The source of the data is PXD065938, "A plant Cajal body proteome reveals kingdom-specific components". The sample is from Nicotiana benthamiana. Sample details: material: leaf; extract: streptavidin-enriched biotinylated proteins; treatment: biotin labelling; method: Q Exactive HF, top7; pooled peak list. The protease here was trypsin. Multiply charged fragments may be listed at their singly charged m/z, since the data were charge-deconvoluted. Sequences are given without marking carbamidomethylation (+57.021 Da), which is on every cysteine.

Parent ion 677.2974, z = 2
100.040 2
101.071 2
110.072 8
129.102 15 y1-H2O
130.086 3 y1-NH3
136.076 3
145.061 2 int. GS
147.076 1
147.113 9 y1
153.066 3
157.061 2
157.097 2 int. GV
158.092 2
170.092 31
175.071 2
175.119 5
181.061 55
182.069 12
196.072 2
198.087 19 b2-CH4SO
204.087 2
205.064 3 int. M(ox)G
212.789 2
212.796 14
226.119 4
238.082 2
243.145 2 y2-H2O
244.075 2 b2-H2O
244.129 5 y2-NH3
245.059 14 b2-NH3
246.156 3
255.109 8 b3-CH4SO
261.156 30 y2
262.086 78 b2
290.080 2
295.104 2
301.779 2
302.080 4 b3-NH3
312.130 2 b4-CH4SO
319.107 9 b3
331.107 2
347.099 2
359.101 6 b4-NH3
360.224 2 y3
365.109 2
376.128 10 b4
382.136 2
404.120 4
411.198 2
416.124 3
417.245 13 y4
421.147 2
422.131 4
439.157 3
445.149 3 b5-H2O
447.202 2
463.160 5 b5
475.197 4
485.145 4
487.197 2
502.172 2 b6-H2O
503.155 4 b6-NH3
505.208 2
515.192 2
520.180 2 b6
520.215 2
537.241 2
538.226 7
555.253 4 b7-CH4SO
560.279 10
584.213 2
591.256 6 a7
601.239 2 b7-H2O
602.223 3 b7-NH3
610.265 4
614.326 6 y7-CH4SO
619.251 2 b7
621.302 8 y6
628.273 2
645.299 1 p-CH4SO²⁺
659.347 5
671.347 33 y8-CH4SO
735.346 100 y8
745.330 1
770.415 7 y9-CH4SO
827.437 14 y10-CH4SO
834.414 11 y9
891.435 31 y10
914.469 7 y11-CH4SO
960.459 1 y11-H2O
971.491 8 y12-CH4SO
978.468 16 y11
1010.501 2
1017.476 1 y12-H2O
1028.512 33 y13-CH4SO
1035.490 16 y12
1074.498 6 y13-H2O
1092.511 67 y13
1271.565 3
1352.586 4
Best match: NM(ox)GGSGVGGGM(ox)GVNK (high, 99%)
Modifications: oxidation on M2 and oxidation on M11
Intensity explained: 72%
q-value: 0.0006
From protein: Uncharacterized transmembrane protein DDB_G0289901 (LOC104210960, A0A1U7UVL1)
Residues: 202-216
Measured neutral mass: 1352.580 Da